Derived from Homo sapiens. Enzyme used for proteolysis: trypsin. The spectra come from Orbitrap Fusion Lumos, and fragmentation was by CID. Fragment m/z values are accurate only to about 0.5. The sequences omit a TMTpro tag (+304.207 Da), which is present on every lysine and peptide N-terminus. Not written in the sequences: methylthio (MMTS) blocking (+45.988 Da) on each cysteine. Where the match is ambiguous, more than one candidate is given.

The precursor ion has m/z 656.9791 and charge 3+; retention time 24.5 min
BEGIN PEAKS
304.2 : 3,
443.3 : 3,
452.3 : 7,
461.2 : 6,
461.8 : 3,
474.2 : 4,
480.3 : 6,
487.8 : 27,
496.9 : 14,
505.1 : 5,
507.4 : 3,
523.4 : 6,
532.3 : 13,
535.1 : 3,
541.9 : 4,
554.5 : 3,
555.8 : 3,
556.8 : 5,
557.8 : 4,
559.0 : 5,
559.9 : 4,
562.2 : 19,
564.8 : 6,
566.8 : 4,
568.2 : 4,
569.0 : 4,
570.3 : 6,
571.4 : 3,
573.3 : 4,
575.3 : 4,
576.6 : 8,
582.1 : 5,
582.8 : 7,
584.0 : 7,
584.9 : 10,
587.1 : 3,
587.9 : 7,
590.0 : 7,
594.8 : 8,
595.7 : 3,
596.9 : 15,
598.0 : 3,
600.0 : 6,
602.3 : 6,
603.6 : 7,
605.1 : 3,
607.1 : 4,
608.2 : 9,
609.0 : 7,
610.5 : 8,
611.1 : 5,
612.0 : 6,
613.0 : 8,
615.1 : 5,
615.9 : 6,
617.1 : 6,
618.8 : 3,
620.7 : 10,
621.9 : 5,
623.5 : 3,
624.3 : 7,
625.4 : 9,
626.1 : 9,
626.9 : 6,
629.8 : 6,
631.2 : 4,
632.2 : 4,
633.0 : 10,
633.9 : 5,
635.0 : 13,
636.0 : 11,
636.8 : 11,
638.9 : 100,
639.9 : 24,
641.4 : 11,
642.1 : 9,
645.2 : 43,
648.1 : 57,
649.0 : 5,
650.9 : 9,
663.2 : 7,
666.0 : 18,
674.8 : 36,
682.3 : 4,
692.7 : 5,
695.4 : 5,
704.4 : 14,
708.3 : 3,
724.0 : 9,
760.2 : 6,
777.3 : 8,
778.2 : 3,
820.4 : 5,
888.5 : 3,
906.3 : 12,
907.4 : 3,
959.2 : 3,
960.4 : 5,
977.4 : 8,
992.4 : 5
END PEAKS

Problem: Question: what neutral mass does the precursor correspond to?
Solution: The value is 1967.915 Da, the product of (m/z − 1.00728) and 3.

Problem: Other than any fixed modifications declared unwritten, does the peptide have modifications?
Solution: No, there is none to report.

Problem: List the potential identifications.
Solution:
1. EQGSNTAAENTGSNER (confident, 99%)

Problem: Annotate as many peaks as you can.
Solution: y4 at 505.1, y6 at 663.2, y7 at 777.3, y8 at 906.3, y9 at 977.4, b5 at 820.4, b7 at 992.4, b7++ at 496.9, b8++ at 532.3, b9++ at 596.9, b12-H2O++ at 724.0, y5 or b2 at 562.2, b10-H2O++ or y6-H2O at 645.2, y14++ or b11++ at 704.4, parent-H2O+++ at 650.9, y7 iso1 at 778.2, y8 iso1 at 907.4

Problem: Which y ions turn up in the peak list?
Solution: y4, y6, y7, y8 and y9.